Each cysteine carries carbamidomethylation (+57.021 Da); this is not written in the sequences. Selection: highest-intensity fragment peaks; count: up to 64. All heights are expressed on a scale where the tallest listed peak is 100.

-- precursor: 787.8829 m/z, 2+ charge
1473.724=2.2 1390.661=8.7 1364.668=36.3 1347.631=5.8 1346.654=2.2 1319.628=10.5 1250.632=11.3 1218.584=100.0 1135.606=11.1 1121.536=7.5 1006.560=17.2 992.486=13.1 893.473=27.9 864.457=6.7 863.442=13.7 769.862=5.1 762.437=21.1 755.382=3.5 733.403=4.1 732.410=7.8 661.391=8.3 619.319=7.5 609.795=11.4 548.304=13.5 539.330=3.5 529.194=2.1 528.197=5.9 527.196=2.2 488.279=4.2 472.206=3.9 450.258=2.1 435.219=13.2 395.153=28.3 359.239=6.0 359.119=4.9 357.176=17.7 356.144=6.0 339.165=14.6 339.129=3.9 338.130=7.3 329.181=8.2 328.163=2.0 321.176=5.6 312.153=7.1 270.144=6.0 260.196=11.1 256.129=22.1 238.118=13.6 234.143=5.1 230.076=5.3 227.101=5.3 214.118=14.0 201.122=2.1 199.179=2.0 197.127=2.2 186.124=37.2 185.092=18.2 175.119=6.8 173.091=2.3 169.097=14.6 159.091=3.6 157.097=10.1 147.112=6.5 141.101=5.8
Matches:
  SPATPEEMLMEIAR, probability 99%
PTMs: none; Theoretical neutral mass: 1573.7480 Da; Cleavages seen: 11 of 13; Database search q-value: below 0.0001; From protein: Xanthine dehydrogenase molybdopterin binding subunit (B9G79_06135, A0A1Z3N6T1); Protein positions: 760-773; Protein's organism: Bdellovibrio bacteriovorus; Precursor neutral mass: 1573.751 Da; Order not shown by the fragments: S1-P2, I12-A13
Peak annotations:
175.119 → y1 +R
359.239 → y3 +IA
488.279 → y4 +E
619.319 → y5 +M
732.410 → y6 +L
863.442 → y7 +M
992.486 → y8 +E
1121.536 → y9 +E
1218.584 → y10 +P
609.795 → y10²⁺
1319.628 → y11 +T
1390.661 → y12 +A
185.092 → b2 +SP
256.129 → b3 +A
357.176 → b4 +T
238.118 → b3-H2O
339.165 → b4-H2O
157.097 → a2
329.181 → a4
141.101 → int(PA-CO)
169.097 → int(PA)
173.091 → int(AT)
227.101 → int(PE)
270.144 → int(PAT)
356.144 → int(PEE)

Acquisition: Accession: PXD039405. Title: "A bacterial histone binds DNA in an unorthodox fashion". Recorded for this sample: organism: Bdellovibrio bacteriovorus; material: cells; extract: whole cell extract; method: Q Exactive, HCD, 120 min gradient. The proteins were cleaved with trypsin. Fragmentation was carried out by HCD.